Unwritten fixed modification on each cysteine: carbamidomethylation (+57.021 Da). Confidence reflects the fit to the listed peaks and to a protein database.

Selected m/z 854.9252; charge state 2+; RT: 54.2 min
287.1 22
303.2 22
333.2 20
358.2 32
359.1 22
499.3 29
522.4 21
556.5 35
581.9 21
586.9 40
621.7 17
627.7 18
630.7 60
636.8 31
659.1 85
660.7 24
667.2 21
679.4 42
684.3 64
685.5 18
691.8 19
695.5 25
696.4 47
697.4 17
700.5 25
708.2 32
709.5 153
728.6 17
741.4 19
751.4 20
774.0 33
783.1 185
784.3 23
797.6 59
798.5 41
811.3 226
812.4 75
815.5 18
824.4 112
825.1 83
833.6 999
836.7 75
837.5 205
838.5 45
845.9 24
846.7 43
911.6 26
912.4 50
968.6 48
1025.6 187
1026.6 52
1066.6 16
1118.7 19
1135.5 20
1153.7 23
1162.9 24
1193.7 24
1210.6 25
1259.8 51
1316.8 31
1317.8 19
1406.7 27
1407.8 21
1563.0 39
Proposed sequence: [+43.0058]-TFTGPHGGGGPGSGPVGVK
Estimated confidence: 0.85
Matched intensity: 42% | Bond coverage: 14 of 18 | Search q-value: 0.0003 | Protein: Probable glycine dehydrogenase (decarboxylating) subunit 2 (gcvPB, P54377) | Observed mass: 1707.836 Da | Residues the ladder does not order: P15-V16, G17-K19
Marked peaks: 303.2 = y3, 499.3 = y5, 556.5 = y6, 581.9 = y14^2+, 630.7 = y15^2+, 659.1 = y16^2+, 684.3 = b6, 685.5 = b6 isotope, 700.5 = y8, 709.5 = y17^2+, 741.4 = b7, 783.1 = y18^2+, 797.6 = y9, 836.7 = y10-H2O, 837.5 = b9-H2O or y10-NH3, 911.6 = y11, 912.4 = b10, 968.6 = y12, 1025.6 = y13, 1026.6 = y13 isotope, 1066.6 = b12, 1135.5 = b13-H2O, 1153.7 = b13, 1162.9 = y14, 1210.6 = b14, 1259.8 = y15, 1316.8 = y16, 1317.8 = y16 isotope, 1406.7 = b16, 1407.8 = b16 isotope

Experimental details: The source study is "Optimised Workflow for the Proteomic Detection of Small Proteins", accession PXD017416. This one is from Bacillus subtilis subsp. subtilis str. 168. Experimental condition: strain: 168 trp+; material: cells; extract: Lys-C digest; method: LTQ Orbitrap Elite, CID. Fragmentation by CID. Low-resolution MS/MS; allow 0.5 m/z on fragment masses.